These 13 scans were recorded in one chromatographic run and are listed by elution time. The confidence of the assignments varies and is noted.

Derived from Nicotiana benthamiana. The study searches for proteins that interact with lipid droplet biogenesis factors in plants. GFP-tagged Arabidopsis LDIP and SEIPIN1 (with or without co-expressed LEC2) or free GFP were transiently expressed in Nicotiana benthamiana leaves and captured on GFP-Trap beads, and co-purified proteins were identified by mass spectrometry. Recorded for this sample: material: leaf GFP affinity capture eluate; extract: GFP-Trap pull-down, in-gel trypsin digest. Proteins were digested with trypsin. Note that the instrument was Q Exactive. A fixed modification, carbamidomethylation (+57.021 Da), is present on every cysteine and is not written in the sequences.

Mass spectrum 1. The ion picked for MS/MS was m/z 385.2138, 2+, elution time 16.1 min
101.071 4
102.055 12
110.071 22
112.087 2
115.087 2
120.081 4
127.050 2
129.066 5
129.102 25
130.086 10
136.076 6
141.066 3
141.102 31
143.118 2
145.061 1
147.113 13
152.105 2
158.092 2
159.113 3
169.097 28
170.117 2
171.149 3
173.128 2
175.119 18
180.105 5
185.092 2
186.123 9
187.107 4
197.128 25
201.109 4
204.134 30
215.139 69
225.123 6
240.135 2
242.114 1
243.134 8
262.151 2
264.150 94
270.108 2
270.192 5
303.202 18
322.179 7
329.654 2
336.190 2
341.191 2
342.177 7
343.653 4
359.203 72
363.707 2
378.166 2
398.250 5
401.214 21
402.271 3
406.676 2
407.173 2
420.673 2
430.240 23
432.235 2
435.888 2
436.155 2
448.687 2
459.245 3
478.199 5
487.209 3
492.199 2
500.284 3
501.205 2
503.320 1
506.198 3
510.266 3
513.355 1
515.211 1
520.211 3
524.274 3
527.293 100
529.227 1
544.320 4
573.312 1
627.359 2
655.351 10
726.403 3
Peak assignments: y_1 (175.119), y_2 (262.151), y_3 (359.203), y_4 (430.240), y_5 (527.293), y_5++ (264.150), b_2 (243.134), y_1-NH3 (158.092), y_3-H2O (341.191), y_3-NH3 (342.177), y_5-NH3 (510.266), b_2-H2O (225.123), b_3-H2O (322.179), a_1 (102.055), a_2 (215.139), PA-CO internal (141.102), PA internal (169.097), PS internal (185.092), R-NH3 immonium (112.087)
Candidates, best first:
1. ELPAPSR [95%]
Mods: none
Elemental formula: C33H56N10O11
Monoisotopic mass: 768.4130 Da
Precursor mass error: +0.1 ppm
Intensity explained: 60%
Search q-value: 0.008
Precursor neutral mass: 768.413 Da
Order not fixed by the main ion series: E1-L2

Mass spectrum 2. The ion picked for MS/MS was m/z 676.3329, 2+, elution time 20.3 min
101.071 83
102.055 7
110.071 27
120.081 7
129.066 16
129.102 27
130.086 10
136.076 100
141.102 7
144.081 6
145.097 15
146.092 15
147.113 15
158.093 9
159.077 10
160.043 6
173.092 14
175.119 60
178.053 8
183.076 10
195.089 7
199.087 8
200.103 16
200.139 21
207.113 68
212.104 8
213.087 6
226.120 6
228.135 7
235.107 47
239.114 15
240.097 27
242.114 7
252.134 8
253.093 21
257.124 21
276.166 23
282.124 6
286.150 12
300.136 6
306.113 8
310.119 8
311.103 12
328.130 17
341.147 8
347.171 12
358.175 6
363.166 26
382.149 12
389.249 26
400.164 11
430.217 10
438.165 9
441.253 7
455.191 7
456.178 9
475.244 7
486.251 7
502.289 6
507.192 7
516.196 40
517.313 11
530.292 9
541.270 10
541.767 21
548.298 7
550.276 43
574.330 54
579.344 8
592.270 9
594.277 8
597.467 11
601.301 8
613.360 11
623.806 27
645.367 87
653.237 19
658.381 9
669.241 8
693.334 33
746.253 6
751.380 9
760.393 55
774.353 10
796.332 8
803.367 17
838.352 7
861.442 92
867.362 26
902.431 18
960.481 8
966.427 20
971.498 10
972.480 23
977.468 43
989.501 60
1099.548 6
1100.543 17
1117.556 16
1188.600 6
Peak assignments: y_1 (175.119), y_2 (276.166), y_3 (389.249), y_4 (517.313), y_5 (574.330), y_6 (645.367), y_7 (760.393), y_8 (861.442), y_9 (989.501), y_10 (1117.556), y_11 (1188.600), b_2 (235.107), b_3 (363.166), b_5 (592.270), y_1-NH3 (158.093), y_9-H2O (971.498), y_9-NH3 (972.480), y_9-H2O++ (486.251), y_10-H2O (1099.548), y_10-H2O++ (550.276), a_2 (207.113), AG internal (129.066), AQ internal (200.103), QQ internal (257.124), Q immonium (101.071), Y immonium (136.076)
Candidates, best first:
1. YAQQTDAGQLTR [99%]
Mods: none
Elemental formula: C56H90N18O21
Monoisotopic mass: 1350.6528 Da
Precursor mass error: -1.1 ppm
Intensity explained: 51%
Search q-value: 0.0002
Precursor neutral mass: 1350.651 Da
Order not fixed by the main ion series: none

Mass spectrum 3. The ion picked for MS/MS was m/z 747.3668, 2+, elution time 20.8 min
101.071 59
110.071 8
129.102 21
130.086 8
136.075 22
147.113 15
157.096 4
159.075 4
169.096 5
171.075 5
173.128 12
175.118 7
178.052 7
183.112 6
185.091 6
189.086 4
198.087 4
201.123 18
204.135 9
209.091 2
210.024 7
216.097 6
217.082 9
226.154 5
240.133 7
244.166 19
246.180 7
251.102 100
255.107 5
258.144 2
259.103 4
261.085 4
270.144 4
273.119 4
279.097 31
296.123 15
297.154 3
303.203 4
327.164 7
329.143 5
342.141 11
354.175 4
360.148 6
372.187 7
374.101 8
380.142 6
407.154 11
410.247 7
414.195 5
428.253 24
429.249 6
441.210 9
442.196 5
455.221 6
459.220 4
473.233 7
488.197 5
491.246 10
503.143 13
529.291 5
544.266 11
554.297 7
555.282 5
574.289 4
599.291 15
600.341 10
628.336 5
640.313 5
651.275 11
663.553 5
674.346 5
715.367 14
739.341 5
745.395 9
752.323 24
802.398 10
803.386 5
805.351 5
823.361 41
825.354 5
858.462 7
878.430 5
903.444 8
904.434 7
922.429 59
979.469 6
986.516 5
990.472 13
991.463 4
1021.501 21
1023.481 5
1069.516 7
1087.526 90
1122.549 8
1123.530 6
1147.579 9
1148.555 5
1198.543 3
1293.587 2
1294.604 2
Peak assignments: y_1 (147.113), y_5 (491.246), y_6 (651.275), y_7 (752.323), y_8 (823.361), y_9 (922.429), y_10 (1021.501), y_11 (1122.549), b_2 (201.123), b_3 (258.144), b_4 (372.187), b_5 (473.233), y_1-H2O (129.102), y_1-NH3 (130.086), y_8-H2O (805.351), b_2-H2O (183.112), b_3-H2O (240.133), b_4-H2O (354.175), b_5-H2O (455.221), b_6-H2O (554.297), b_6-NH3 (555.282), a_2 (173.128), GGT-H2O internal (198.087), GGT internal (216.097), GNT-H2O internal (255.107), SGN internal (259.103), GNT internal (273.119), SGNT internal (360.148)
Candidates, best first:
1. LSGNTVVATCGGTEK [99%]
Mods: only the fixed ones
Elemental formula: C60H104N18O24S
Monoisotopic mass: 1492.7192 Da
Precursor mass error: -0.1 ppm
Intensity explained: 30%
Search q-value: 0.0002
Precursor neutral mass: 1492.719 Da
Order not fixed by the main ion series: L1-S2, G11-E14

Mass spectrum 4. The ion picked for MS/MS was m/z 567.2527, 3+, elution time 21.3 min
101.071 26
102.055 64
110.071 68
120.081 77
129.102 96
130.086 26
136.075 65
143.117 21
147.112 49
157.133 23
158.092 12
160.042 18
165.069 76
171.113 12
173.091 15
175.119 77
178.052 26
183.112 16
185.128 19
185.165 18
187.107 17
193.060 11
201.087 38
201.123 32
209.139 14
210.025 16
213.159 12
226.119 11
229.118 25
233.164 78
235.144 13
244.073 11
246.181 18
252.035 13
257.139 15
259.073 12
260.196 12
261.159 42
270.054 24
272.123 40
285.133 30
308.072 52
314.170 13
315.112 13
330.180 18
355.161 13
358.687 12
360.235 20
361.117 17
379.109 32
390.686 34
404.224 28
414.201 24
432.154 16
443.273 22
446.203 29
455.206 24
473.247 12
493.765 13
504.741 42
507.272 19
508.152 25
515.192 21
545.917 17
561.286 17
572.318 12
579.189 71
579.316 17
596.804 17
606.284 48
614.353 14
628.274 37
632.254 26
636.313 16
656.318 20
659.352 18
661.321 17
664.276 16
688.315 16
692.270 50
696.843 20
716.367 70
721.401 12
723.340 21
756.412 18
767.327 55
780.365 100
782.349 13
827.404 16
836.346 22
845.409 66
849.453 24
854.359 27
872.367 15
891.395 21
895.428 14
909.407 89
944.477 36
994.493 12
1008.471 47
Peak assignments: y_1 (175.119), y_3 (360.235), y_4 (507.272), y_5 (636.313), y_6 (723.340), y_7 (780.365), y_7++ (390.686), y_8 (909.407), y_8++ (455.206), y_9 (1008.471), y_9++ (504.741), y_10++ (561.286), y_11++ (596.804), y_12++ (661.321), y_13++ (696.843), b_2 (308.072), b_3 (379.109), b_4 (508.152), b_5 (579.189), b_6 (692.270), y_1-NH3 (158.092), y_4-CH4SO (443.273), y_7-CH4SO (716.367), y_7-CH4SO++ (358.687), y_8-CH4SO (845.409), y_8-H2O (891.395), y_8-H2O++ (446.203), y_9-CH4SO (944.477), b_2-CH4SO (244.073), b_3-CH4SO (315.112), b_5-CH4SO (515.192), b_6-CH4SO (628.274), a_6 (664.276), prec-CH4SO+++ (545.917), AEA internal (272.123), EAI internal (314.170), CAE internal (361.117), CAEA internal (432.154), E immonium (102.055)
Candidates, best first:
1. M(+15.99)CAEAIVEGSEM(+15.99)GKR [99%]
Mods: oxidation on M1 and oxidation on M12
Elemental formula: C66H114N20O26S3
Monoisotopic mass: 1698.7375 Da
Precursor mass error: -0.7 ppm
Intensity explained: 45%
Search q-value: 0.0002
Precursor neutral mass: 1698.736 Da
Order not fixed by the main ion series: M1-C2, G13-K14

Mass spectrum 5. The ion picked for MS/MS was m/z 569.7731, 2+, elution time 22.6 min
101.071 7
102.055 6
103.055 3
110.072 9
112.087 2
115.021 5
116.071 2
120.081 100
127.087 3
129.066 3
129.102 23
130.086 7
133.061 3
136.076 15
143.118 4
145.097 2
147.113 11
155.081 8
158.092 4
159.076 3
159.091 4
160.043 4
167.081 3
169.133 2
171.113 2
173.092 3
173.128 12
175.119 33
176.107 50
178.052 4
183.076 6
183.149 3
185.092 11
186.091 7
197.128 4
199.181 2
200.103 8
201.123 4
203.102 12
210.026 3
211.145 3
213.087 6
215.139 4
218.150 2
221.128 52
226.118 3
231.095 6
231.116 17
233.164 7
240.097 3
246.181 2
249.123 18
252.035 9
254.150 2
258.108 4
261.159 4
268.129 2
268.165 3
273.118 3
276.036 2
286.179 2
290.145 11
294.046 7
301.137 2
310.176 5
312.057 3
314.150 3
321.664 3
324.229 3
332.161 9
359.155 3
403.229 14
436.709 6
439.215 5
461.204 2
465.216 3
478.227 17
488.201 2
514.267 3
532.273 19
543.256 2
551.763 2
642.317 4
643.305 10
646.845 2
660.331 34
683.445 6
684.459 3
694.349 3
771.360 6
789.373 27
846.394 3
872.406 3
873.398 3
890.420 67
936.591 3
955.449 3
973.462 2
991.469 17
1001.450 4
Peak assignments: y_1 (175.119), y_2 (290.145), y_3 (403.229), y_4 (532.273), y_5 (660.331), y_6 (789.373), y_7 (890.420), y_8 (991.469), b_2 (249.123), y_1-NH3 (158.092), y_2-NH3 (273.118), y_4-H2O (514.267), y_5-H2O (642.317), y_5-NH3 (643.305), y_5-H2O++ (321.664), y_6-H2O (771.360), y_7-H2O (872.406), y_7-NH3 (873.398), y_7-H2O++ (436.709), y_8-H2O (973.462), b_2-H2O (231.116), b_3-H2O (332.161), b_4-H2O (461.204), a_2 (221.128), TT-H2O internal (185.092), TT internal (203.102), TE-H2O internal (213.087), TE internal (231.095), EQ-H2O internal (240.097), EQ internal (258.108), TEQ internal (359.155), TEQE internal (488.201), Q immonium (101.071), E immonium (102.055), R-NH3 immonium (112.087), F immonium (120.081)
Candidates, best first:
1. FTTEQEIDR [99%]
Mods: none
Elemental formula: C48H75N13O19
Monoisotopic mass: 1137.5302 Da
Precursor mass error: +1.3 ppm
Intensity explained: 60%
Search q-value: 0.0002
Precursor neutral mass: 1137.532 Da
Order not fixed by the main ion series: none

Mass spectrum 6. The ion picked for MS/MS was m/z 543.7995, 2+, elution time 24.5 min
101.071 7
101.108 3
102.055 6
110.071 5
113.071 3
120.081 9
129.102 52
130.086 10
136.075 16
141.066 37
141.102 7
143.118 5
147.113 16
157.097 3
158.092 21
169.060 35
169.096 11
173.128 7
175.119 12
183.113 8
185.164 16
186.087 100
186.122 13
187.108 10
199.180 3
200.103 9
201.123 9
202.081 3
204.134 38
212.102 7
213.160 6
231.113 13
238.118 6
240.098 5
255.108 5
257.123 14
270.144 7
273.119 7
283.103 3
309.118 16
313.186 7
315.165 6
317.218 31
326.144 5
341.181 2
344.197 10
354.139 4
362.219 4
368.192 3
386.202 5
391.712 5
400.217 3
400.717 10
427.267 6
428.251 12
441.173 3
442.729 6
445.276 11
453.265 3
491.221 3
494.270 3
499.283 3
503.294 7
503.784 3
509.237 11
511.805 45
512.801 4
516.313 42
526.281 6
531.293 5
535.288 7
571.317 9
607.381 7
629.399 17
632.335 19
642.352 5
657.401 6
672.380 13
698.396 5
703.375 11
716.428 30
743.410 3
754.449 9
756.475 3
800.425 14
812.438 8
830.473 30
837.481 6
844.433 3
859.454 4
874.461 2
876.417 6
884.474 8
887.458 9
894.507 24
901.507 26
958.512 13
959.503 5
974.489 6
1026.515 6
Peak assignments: y_1 (147.113), y_2 (204.134), y_3 (317.218), y_4 (445.276), y_5 (516.313), y_6 (629.399), y_7 (716.428), y_8 (830.473), y_9 (901.507), b_2 (186.087), b_3 (257.123), y_1-H2O (129.102), y_1-NH3 (130.086), y_2-H2O (186.122), y_2-NH3 (187.108), y_4-H2O (427.267), y_4-NH3 (428.251), y_5-NH3 (499.283), y_9-NH3 (884.474), b_2-NH3 (169.060), b_3-NH3 (240.098), b_4-NH3 (354.139), b_5-NH3 (441.173), a_2 (158.092), prec-NH3++ (535.288), SL-CO internal (173.128), SL-H2O internal (183.113), AQ internal (200.103), SL internal (201.123), NS internal (202.081), ANS-H2O internal (255.108), ANS internal (273.119), LAQ internal (313.186), NSL internal (315.165), ANSL internal (386.202), SLAQ internal (400.217), Q immonium (101.071), K immonium (101.108)
Candidates, best first:
1. ANANSLAQLGK [99%]
Mods: none
Elemental formula: C45H79N15O16
Monoisotopic mass: 1085.5829 Da
Precursor mass error: +1.4 ppm
Intensity explained: 55%
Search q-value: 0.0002
Precursor neutral mass: 1085.584 Da
Order not fixed by the main ion series: A1-N2

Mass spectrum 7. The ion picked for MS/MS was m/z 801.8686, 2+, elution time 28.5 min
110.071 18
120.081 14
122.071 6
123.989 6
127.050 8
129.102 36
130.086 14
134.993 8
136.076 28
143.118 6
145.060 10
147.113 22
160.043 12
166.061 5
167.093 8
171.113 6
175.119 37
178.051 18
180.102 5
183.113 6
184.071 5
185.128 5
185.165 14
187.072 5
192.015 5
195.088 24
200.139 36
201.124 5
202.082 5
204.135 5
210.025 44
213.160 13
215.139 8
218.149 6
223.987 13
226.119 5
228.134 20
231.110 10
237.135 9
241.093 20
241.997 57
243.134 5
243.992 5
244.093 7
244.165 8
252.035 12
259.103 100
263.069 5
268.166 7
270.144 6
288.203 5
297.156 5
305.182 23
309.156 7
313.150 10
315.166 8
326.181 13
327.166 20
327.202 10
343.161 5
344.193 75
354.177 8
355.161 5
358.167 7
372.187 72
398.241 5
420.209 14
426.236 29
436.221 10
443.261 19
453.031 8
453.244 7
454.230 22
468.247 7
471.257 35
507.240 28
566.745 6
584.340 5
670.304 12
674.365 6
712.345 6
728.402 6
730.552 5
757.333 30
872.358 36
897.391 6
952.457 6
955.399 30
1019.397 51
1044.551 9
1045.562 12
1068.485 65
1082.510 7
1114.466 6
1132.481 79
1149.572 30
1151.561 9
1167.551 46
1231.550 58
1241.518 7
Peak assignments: y_1 (147.113), y_2 (218.149), y_3 (305.182), y_4 (420.209), y_5 (507.240), y_6 (670.304), y_7 (757.333), y_8 (872.358), y_9 (1019.397), y_10 (1132.481), y_10++ (566.745), y_11 (1231.550), b_2 (145.060), b_3 (259.103), b_4 (372.187), b_5 (471.257), b_6 (584.340), y_1-H2O (129.102), y_1-NH3 (130.086), y_2-H2O (200.139), y_2-NH3 (201.124), y_9-CH4SO (955.399), y_10-CH4SO (1068.485), y_10-H2O (1114.466), y_11-CH4SO (1167.551), b_2-H2O (127.050), b_3-H2O (241.093), b_4-H2O (354.177), b_4-NH3 (355.161), b_5-H2O (453.244), b_5-NH3 (454.230), a_3 (231.110), a_4 (344.193), a_5 (443.261), SN-H2O internal (184.071), IV-CO internal (185.165), SN internal (202.082), IV internal (213.160), NI internal (228.134), M(+15.99)D internal (263.069), SNI-H2O internal (297.156), SNI internal (315.166), NIV internal (327.202), Y immonium (136.076)
Candidates, best first:
1. GSNIVIM(+15.99)DSYSDSAK [99%]
Mods: oxidation on M7
Elemental formula: C66H107N17O27S
Monoisotopic mass: 1601.7243 Da
Precursor mass error: -1.0 ppm
Intensity explained: 64%
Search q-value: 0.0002
Precursor neutral mass: 1601.723 Da
Order not fixed by the main ion series: G1-S2

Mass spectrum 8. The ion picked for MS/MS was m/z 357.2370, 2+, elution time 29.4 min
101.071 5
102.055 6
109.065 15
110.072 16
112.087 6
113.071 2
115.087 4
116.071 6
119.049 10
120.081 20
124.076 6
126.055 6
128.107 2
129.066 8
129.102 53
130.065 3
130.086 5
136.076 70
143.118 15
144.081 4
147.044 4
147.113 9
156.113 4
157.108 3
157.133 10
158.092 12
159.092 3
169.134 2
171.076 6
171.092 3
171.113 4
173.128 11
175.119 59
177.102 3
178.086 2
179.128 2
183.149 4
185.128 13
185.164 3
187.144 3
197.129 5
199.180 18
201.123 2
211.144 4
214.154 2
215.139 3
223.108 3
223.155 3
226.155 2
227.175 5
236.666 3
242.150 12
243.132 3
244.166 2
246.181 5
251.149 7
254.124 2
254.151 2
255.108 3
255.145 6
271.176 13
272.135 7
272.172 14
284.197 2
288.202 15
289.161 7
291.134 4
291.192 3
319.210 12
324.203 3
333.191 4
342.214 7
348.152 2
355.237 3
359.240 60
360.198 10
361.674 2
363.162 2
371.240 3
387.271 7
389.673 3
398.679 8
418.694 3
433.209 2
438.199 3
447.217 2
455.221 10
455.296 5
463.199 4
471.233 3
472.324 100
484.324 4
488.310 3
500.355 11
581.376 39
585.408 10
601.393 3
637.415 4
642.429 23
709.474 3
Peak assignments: y_1 (175.119), y_2 (288.202), y_3 (359.240), y_4 (472.324), y_4++ (236.666), y_5 (585.408), y_6 (642.429), b_2 (129.066), b_3 (242.150), b_4 (355.237), y_1-H2O (157.108), y_1-NH3 (158.092), y_2-NH3 (271.176), y_3-NH3 (342.214), y_4-NH3 (455.296), a_2 (101.071), a_3 (214.154), GLL internal (284.197), R-NH3 immonium (112.087)
Candidates, best first:
1. AGLLALR [70%]
2. AGIIALR [30%]
Precursor neutral mass: 712.459 Da

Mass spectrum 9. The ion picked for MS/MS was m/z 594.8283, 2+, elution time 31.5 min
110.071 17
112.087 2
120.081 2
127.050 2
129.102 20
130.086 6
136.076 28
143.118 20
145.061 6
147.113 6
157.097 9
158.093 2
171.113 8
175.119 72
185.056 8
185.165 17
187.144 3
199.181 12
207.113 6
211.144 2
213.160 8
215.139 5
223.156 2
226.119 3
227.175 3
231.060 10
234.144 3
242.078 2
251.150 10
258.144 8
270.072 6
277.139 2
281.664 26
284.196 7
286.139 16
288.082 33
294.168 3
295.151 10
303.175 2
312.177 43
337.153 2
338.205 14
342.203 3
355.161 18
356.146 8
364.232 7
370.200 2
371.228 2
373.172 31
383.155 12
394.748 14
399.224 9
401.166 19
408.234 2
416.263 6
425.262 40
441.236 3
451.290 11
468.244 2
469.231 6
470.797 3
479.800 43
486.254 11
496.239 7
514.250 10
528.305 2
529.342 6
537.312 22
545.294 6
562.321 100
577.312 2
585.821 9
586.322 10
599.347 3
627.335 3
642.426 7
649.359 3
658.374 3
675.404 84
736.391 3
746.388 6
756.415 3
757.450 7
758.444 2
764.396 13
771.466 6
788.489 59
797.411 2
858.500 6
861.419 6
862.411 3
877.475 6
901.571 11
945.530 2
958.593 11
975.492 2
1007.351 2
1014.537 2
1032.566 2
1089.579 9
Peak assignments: y_1 (175.119), y_2 (303.175), y_3 (416.263), y_4 (529.342), y_5 (642.426), y_6 (757.450), y_7 (858.500), y_8 (945.530), y_9 (1032.566), y_10 (1089.579), y_10++ (545.294), b_2 (157.097), b_10 (1014.537), y_1-NH3 (158.093), b_3-H2O (226.119), a_2 (129.102), prec-H2O++ (585.821), prec-NH3++ (586.322), R-NH3 immonium (112.087)
Candidates, best first:
1. VGSSTDLILQR [90%]
Mods: none
Elemental formula: C50H89N15O18
Monoisotopic mass: 1187.6510 Da
Precursor mass error: -7.5 ppm
Intensity explained: 16%
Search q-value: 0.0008
Precursor neutral mass: 1187.642 Da
Order not fixed by the main ion series: none

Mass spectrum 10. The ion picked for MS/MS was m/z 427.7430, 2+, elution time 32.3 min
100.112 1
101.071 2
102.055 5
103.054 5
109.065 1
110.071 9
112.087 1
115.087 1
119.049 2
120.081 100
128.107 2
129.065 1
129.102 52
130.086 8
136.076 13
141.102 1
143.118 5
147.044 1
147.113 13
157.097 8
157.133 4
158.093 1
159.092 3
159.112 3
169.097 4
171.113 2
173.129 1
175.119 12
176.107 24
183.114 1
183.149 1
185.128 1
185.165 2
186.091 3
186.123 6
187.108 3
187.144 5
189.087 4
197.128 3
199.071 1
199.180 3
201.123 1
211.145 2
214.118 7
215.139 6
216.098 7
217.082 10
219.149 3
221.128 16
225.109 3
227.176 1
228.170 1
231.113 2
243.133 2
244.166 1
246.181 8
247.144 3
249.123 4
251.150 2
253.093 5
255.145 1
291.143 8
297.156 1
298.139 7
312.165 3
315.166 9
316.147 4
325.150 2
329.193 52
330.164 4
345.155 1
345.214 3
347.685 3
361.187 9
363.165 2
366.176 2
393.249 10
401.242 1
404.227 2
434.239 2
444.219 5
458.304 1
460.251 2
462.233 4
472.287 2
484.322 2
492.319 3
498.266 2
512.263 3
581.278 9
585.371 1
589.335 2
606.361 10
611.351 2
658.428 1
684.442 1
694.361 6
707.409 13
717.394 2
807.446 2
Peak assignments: y_1 (147.113), y_2 (246.181), y_3 (393.249), y_4 (492.319), y_5 (606.361), y_6 (707.409), b_2 (249.123), b_3 (363.165), b_4 (462.233), y_1-H2O (129.102), y_1-NH3 (130.086), y_2-H2O (228.170), y_5-NH3 (589.335), b_2-H2O (231.113), b_3-H2O (345.155), b_4-H2O (444.219), a_2 (221.128), a_4 (434.239), TNV-H2O internal (297.156), TNV internal (315.166), NVF internal (361.187), F immonium (120.081)
Candidates, best first:
1. FTNVFVK [99%]
Mods: none
Elemental formula: C42H63N9O10
Monoisotopic mass: 853.4698 Da
Precursor mass error: +1.9 ppm
Intensity explained: 46%
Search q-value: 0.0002
Precursor neutral mass: 853.471 Da
Order not fixed by the main ion series: none

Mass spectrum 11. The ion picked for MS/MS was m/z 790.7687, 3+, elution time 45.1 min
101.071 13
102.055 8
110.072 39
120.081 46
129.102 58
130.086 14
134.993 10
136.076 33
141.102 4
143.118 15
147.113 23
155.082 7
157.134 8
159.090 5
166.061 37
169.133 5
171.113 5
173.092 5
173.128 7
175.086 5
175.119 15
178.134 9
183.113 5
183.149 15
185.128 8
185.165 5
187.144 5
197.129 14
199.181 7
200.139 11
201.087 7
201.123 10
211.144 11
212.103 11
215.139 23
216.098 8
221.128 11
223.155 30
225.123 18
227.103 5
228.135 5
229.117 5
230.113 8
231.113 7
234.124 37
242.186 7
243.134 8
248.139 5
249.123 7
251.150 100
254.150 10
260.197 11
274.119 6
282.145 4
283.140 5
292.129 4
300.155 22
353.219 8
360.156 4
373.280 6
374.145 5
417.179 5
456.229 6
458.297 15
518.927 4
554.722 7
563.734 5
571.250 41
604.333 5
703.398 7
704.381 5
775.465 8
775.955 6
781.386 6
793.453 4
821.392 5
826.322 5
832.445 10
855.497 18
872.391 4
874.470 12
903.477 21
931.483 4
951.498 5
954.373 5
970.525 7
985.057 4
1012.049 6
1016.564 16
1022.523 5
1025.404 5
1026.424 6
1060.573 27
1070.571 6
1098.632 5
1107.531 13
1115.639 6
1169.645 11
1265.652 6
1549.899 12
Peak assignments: y_1 (147.113), y_2 (260.197), y_3 (373.280), y_3++ (187.144), y_8 (855.497), y_9 (970.525), y_10 (1098.632), y_11 (1169.645), y_15 (1549.899), y_15++ (775.465), y_20++ (1012.049), y_21++ (1060.573), b_2 (251.150), b_8 (821.392), y_1-H2O (129.102), y_1-NH3 (130.086), y_2-H2O (242.186), a_2 (223.155), PGG internal (212.103), PFD internal (360.156), GPFD internal (417.179), PGGPFD internal (571.250), Q immonium (101.071), H immonium (110.072), F immonium (120.081)
Candidates, best first:
1. LHPGGPFDPLGLAKDPDQAAILK [90%]
Mods: none
Elemental formula: C109H172N28O31
Monoisotopic mass: 2369.2743 Da
Precursor mass error: +4.2 ppm
Intensity explained: 43%
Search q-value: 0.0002
Precursor neutral mass: 2369.284 Da
Order not fixed by the main ion series: L1-H2, G4-D8, P9-L12, P16-A20

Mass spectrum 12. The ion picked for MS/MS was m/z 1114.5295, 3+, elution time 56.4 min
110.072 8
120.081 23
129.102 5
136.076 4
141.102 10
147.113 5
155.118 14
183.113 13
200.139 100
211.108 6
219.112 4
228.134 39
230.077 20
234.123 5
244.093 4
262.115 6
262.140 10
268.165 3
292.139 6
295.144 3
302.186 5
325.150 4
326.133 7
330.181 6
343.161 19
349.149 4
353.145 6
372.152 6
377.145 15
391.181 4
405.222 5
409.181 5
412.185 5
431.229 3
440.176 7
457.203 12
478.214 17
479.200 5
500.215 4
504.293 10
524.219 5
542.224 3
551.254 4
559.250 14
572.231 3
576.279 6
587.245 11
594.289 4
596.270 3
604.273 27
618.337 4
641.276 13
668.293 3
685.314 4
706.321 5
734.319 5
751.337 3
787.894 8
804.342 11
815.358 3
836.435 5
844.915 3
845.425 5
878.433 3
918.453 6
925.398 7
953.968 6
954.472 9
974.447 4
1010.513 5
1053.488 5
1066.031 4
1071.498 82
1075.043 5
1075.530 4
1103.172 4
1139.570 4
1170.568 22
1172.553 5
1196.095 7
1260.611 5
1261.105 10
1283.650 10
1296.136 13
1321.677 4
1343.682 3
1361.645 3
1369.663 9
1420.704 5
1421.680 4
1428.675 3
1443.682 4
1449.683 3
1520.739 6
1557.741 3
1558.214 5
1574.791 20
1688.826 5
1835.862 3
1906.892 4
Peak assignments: y_1 (147.113), y_2 (262.140), y_3 (391.181), y_4 (478.214), y_5 (641.276), y_6 (804.342), y_8 (974.447), y_9 (1071.498), y_10 (1170.568), y_11 (1283.650), y_12 (1420.704), y_14 (1574.791), y_14++ (787.894), y_15 (1688.826), y_15++ (844.915), y_16++ (918.453), y_17++ (953.968), y_18++ (1010.513), y_21++ (1196.095), y_22++ (1260.611), y_23++ (1296.136), y_24++ (1369.663), y_27++ (1557.741), b_2 (228.134), b_3 (343.161), b_4 (457.203), b_5 (604.273), b_6 (751.337), y_1-H2O (129.102), y_9-H2O (1053.488), y_19-NH3++ (1066.031), b_2-NH3 (211.108), b_3-H2O (325.150), b_3-NH3 (326.133), b_4-NH3 (440.176), b_5-NH3 (587.245), b_6-NH3 (734.319), b_23-NH3++ (1261.105), a_2 (200.139), a_5 (576.279), FA internal (219.112), DN internal (230.077), EN internal (244.093), PGL internal (268.165), PGH internal (292.139), FF internal (295.144), NEQ internal (372.152), DNF internal (377.145), PGHI internal (405.222), PGLY internal (431.229), PGHIV internal (504.293), PGLYY internal (594.289), H immonium (110.072), F immonium (120.081), Y immonium (136.076), y_17++ isotope (954.472)
Candidates, best first:
1. NIDNFFAENEQLAFNPGHIVPGLYYSEDK [99%]
Mods: none
Elemental formula: C153H217N37O48
Monoisotopic mass: 3340.5677 Da
Precursor mass error: -0.3 ppm
Intensity explained: 75%
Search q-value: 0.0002
Precursor neutral mass: 3340.567 Da
Order not fixed by the main ion series: N1-I2, N9-Q11, P16-G17, G22-L23

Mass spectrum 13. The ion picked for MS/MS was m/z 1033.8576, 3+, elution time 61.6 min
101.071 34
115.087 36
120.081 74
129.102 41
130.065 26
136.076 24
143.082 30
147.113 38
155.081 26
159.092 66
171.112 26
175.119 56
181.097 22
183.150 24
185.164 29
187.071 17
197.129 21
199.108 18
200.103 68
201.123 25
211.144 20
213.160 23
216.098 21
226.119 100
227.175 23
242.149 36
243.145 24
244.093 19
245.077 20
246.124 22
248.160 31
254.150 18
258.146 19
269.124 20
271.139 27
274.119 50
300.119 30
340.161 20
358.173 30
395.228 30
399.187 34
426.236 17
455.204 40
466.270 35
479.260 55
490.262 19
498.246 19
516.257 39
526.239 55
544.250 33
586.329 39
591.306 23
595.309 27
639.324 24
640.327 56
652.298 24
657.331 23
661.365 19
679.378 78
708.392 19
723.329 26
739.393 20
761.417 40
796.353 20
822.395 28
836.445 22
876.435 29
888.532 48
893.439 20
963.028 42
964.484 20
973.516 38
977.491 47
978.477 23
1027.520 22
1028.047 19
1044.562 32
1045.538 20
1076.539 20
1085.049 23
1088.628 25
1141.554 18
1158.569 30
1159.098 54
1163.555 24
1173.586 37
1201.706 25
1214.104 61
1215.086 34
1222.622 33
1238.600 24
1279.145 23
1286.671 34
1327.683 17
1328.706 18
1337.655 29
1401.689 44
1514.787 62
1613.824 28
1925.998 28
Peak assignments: y_1 (147.113), y_2 (248.160), y_3 (395.228), y_4 (466.270), y_5 (595.309), y_6 (708.392), y_7 (836.445), y_8 (973.516), y_27++ (1514.787), b_2 (143.082), b_3 (200.103), b_4 (271.139), b_5 (358.173), b_6 (544.250), b_7 (657.331), y_1-H2O (129.102), y_9-NH3 (1027.520), b_5-H2O (340.161), b_6-H2O (526.239), b_7-H2O (639.324), a_2 (115.087), a_4 (243.145), a_6 (516.257), GAS internal (216.098), Q immonium (101.071), F immonium (120.081), W immonium (159.092)
Candidates, best first:
1. AAGASWIQFDEPTLVLDLQAHQLEAFTK [90%]
Mods: none
Elemental formula: C142H215N35O43
Monoisotopic mass: 3098.5713 Da
Precursor mass error: -6.6 ppm
Intensity explained: 31%
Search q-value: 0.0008
Precursor neutral mass: 3098.551 Da
Order not fixed by the main ion series: Q8-A20